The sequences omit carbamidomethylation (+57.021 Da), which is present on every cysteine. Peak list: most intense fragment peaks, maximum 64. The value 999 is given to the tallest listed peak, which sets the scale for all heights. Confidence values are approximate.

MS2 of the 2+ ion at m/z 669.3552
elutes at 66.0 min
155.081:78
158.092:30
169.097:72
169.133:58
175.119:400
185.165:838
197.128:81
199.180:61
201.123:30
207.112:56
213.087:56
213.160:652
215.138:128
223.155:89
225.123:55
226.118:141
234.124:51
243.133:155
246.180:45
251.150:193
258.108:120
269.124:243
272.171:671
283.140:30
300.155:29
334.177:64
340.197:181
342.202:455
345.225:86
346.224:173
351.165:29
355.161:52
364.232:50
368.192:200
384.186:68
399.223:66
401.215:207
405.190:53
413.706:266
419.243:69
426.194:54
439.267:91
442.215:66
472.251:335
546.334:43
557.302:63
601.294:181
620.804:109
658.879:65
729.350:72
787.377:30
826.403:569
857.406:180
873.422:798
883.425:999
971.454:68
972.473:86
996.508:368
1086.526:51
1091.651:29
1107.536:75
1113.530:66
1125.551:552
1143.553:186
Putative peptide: VIELGPQEAPER [0.99]
Modified residues: none
Elemental formula: C58H96N16O20
Error: -2.1 ppm
Intensity explained: 61%
From protein: Membrane protein, putative (SPO2013, Q5LRW0)
Neutral mass: 1336.696 Da
Order not fixed by the main ion series: V1-I2, P10-E11
Fragment ions: 883.43 y8, 185.17 a2, 213.16 b2, 826.40 y7, 1125.55 y10, 342.20 b3, 175.12 y1, 996.51 y9, 472.25 y4, 413.71 y7 2+, 401.22 y3, 601.29 y5, 243.13 IE internal, 226.12 PQ internal, 215.14 IE-CO internal, 258.11 QE internal, 155.08 GP internal, 1107.54 y10-H2O, 169.10 AP internal, 729.35 y6, 384.19 y3-NH3, 442.22 y8 2+, 225.12 IE-H2O internal, 405.19 y7-NH3 2+, 355.16 PQE internal, 283.14 GPQ internal, 158.09 y1-NH3, 300.16 ELG internal
Probable second peptide in the scan: VPGNVPNQDMLR/2 at m/z 670.34, with 197.13 b2, 368.19 b4, 419.24 y3, 873.42 y7, 1143.55 y10

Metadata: Species listed for the study: Alteromonas macleodii and Ruegeria pomeroyi DSS-3. Conditions of this sample: strain: DSS-3; material: cells; medium: acetate. The peptides come from proteins digested with trypsin. The instrument was Orbitrap Fusion.